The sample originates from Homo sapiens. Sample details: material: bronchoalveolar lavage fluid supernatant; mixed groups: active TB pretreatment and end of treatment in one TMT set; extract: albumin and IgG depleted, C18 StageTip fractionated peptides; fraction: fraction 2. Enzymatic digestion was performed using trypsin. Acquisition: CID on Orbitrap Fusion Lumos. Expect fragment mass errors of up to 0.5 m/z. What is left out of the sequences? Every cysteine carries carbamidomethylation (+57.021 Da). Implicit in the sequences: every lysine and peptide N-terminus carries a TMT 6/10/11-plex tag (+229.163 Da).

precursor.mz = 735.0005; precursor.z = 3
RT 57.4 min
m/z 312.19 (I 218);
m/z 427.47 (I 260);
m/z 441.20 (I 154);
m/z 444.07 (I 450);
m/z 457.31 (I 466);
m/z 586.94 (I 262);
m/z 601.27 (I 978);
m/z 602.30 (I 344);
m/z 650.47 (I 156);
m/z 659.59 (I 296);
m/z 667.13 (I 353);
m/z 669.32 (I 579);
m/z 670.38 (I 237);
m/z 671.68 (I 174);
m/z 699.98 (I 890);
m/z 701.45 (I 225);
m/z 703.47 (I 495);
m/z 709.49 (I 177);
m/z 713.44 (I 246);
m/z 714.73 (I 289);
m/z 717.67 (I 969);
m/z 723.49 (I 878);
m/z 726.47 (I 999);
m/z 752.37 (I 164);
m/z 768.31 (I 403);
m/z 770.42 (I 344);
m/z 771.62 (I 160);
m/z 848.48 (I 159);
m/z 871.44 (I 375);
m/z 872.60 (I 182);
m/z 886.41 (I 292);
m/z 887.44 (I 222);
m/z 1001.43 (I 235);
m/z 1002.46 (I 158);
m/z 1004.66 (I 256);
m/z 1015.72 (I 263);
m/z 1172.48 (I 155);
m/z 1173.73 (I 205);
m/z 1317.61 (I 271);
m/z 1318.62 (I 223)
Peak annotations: y4 = 601.27, y11^2+ = 717.67, b4 = 669.32, b2 = 457.31, b6 = 871.44, y10^2+ = 667.13, b5 = 770.42, y4 isotope = 602.30, b10^2+ = 659.59, y6 = 886.41, b10 = 1317.61, y9^2+ = 586.94, b4 isotope = 670.38, y7 = 1001.43, b10 isotope = 1318.62, y2 = 312.19, b6 isotope = 872.60, b11^2+ or b5-H2O = 752.37, y7 isotope = 1002.46, b10-H2O^2+ = 650.47, y9 = 1172.48, y3 = 441.20
Proposed peptides: {"INPDTTCGNDWVCEHR": "firm, 99%"}
PTMs: only the fixed ones
Theoretical neutral mass: 2201.9785 Da
Error: +0.5 ppm
Bonds covered: 10 of 15
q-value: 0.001
Precursor neutral mass: 2201.980 Da